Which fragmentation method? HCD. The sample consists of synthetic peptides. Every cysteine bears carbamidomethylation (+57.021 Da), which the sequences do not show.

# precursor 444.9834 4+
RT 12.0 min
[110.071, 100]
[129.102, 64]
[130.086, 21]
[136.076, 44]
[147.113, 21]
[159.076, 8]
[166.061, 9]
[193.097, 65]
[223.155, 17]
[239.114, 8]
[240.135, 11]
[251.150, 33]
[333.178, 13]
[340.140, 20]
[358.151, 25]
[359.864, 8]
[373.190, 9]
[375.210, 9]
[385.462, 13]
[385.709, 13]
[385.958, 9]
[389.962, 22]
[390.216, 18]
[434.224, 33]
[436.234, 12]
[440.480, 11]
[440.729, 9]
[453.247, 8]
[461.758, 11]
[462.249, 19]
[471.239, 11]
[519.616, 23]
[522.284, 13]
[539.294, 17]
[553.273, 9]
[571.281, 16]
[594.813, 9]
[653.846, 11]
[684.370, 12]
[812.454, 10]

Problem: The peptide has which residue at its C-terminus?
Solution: That is lysine (K).

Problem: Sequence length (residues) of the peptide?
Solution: The peptide is 15 residues long.

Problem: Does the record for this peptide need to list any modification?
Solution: None to report.

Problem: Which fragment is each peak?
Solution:
mz,ion
147.113,y1
333.178,y3
434.224,y4
571.281,y5
684.370,y6
812.454,y7
539.294,y9^2
359.864,y9^3
653.846,y11^2
436.234,y11^3
519.616,y13^3
389.962,y13^4
358.151,b3
471.239,b4
129.102,y1-H2O
130.086,y1-NH3
553.273,y5-H2O
461.758,y8-H2O^2
462.249,y8-NH3^2
340.140,b3-H2O
594.813,b10-H2O^2
193.097,a2
440.480,precursor-H2O^4
440.729,precursor-NH3^4
159.076,int(TG)
223.155,int(HL-CO)
239.114,int(HT)
251.150,int(HL)
110.071,Imm-H
136.076,Imm-Y
390.216,y13^4 iso1

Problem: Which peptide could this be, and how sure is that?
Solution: GYHLTQHQKIHTGEK (confidence 0.99)